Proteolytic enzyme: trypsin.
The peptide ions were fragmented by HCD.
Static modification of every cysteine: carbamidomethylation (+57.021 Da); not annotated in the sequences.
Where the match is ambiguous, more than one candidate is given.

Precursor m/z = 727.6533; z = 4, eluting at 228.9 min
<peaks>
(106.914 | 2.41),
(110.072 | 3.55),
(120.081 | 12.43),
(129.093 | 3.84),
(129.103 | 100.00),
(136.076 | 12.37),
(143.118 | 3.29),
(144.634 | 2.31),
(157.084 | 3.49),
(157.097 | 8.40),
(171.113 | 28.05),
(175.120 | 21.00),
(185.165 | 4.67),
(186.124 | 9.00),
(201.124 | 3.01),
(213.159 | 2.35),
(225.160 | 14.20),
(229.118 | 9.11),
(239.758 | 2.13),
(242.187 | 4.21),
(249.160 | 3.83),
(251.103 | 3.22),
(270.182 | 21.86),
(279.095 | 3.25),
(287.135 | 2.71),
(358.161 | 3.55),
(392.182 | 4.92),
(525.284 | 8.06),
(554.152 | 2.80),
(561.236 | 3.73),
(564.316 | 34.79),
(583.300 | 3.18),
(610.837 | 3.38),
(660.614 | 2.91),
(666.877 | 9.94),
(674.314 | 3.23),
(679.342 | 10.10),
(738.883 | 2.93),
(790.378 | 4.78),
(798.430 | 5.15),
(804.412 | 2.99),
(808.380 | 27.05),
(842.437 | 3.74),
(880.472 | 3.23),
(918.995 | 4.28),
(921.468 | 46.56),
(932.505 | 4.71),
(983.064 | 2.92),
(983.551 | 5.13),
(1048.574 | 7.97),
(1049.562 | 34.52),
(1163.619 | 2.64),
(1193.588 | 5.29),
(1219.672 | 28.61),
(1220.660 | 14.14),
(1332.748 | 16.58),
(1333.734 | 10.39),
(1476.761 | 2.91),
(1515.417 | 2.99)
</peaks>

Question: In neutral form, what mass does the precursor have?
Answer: 2906.584 Da = 4 × (m/z − 1.00728).

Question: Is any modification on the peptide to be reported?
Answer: No.

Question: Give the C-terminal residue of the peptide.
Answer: Arginine, i.e. R.

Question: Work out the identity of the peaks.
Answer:
y1 +R 175.120
y4 +FLE 564.316
y5 +D 679.342
y6 +E 808.380
y7 +I 921.468
y8 +K 1049.562
y8^2 525.284
y10 +GL 1219.672
y11 +L 1332.748
y11^2 666.877
y15^2 918.995
y16^2 +K 983.064
y17^2 +M 1048.574
y21^3 842.437
b2 +IG 171.113
b3 +V 270.182
y2-17 287.135
y6-18 790.378
b21-18^2 1163.619
a2 143.118
a3 242.187
internal GV-28 129.103
internal GV 157.097
internal VL-28 185.165
internal GK 186.124
internal LD-28 201.124
internal VL 213.159
internal LD 229.118
internal LDE 358.161
internal LDY 392.182
imm(F) 120.081
imm(Y) 136.076

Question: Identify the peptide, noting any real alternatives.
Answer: IGVLDEGKMKLDYILGLKIEDFLER - 0.99